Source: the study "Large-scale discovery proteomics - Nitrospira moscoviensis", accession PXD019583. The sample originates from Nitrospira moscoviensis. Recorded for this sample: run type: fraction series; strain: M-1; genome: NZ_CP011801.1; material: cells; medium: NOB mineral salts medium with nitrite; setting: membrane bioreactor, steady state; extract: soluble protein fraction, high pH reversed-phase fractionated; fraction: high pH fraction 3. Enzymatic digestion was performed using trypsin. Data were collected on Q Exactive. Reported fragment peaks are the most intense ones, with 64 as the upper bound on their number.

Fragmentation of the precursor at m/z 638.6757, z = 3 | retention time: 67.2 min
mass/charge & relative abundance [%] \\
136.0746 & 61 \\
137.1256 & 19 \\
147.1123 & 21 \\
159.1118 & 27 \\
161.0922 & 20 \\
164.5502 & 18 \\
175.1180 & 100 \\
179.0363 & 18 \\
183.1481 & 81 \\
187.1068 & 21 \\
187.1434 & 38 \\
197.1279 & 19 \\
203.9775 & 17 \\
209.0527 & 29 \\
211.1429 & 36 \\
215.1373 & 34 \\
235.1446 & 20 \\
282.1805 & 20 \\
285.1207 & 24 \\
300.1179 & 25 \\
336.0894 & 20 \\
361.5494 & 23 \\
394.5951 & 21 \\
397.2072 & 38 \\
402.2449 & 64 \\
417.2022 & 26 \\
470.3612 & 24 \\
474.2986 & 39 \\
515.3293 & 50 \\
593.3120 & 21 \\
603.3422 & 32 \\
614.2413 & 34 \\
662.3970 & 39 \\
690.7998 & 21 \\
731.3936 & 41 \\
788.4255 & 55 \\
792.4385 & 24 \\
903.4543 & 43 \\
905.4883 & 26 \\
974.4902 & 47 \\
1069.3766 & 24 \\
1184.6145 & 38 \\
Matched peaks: y1 = 175.1180, y4 = 474.2986, y5 = 603.3422, y6 = 731.3936, y7 = 788.4255, y8 = 903.4543, y9 = 974.4902, y11 = 1184.6145, b2 = 187.1068, b4 = 417.2022, a2 = 159.1118, internal PLA = 282.1805, internal PLAD = 397.2072
Candidate peptides:
1. VSETITVPLADGQETVVR (0.99)
Elemental formula: C82H140N22O30
Calculated mass: 1913.0106 Da
Share of listed intensity explained: 38%
Cleavages seen: 10 of 17
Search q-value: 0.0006
Taxon: Nitrospira moscoviensis
Precursor neutral mass: 1913.005 Da